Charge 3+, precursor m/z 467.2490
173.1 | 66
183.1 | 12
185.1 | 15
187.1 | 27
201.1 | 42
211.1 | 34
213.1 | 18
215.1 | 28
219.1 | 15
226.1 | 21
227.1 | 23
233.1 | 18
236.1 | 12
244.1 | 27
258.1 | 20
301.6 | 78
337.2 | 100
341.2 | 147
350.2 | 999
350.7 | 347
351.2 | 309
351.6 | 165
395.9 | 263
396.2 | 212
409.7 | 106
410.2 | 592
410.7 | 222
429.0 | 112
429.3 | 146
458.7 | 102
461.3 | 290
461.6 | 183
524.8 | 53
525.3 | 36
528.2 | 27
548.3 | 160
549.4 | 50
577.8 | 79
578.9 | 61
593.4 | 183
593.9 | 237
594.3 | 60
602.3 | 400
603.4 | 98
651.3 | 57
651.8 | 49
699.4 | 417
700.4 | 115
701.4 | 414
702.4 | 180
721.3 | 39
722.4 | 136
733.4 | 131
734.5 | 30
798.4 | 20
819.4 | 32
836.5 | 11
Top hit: DVHIHVPEGATPK
Assignment confidence: very strong, 99%
PTMs: none; Calculated mass: 1398.7256 Da; Precursor mass error: -0.3 ppm; Share of listed intensity explained: 47%; Bonds covered: 6 of 12; From protein: Lon protease (lon, A0A1E7YVH2); Species: Acidithiobacillus caldus; Neutral mass: 1398.725 Da; Order not shown by the fragments: I4-V6, P7-A10, P12-K13
Peak labels: a2 at 187.1; b2 at 215.1; y2-H2O at 226.1; y2-NH3 at 227.1; y2 at 244.1; y7-H2O++ at 341.2; y7++ at 350.2; y11+++ at 396.2; y12+++ at 429.3; precursor-H2O+++ at 461.3; y10++ at 524.8; b10++ at 528.2; y11++ at 593.4; y6 or b5 at 602.3; y7 at 699.4; y7 M+1 at 700.4; b6 at 701.4; b6 M+1 at 702.4

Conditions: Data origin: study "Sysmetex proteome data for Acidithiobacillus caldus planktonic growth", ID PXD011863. The specimen is from Acidithiobacillus caldus. Sample details: material: planktonic cells. Proteins were subjected to digestion with trypsin. Data acquired on LTQ Orbitrap Elite. MS2 resolution: low (0.5 m/z tolerance).